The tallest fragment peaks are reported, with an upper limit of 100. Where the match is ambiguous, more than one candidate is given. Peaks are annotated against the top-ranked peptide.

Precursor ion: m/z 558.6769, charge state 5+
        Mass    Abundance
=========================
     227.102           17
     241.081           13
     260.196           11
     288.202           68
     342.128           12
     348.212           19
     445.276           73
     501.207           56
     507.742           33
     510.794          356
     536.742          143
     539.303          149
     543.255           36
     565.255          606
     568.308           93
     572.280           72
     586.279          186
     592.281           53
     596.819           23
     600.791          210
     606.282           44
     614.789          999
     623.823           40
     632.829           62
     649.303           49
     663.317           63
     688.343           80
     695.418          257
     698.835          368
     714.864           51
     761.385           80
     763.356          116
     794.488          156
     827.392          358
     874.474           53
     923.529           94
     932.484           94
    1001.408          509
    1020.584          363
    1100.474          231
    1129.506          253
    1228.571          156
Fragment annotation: [(260.196, "y2+"), (445.276, "y4+"), (695.418, "y6+"), (348.212, "y6++"), (794.488, "y7+"), (923.529, "y8+"), (1020.584, "y9+"), (510.794, "y9++"), (568.308, "y10++"), (632.829, "y11++"), (586.279, "b9++"), (1228.571, "b10+"), (614.789, "b10++"), (663.317, "b11++"), (698.835, "b12++"), (763.356, "b13++"), (623.823, "y11-H2O++"), (688.343, "y12-H2O++"), (606.282, "b10-NH3++"), (227.102, "internal PE"), (342.128, "internal EDP")]
Rank 1: RKPQDHFFDGPAEEDPEVHLGQLK
Probability: 75%
Observed mass: 2788.348 Da

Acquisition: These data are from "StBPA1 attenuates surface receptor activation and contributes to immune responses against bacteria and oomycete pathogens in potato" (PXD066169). The biological material was derived from Solanum tuberosum. Sample conditions: material: recombinant protein (GST-StBPA) in vitro kinase reaction; treatment: MBP-StBAK1 kinase domain. The digest was prepared with trypsin. Acquisition instrument: Q Exactive.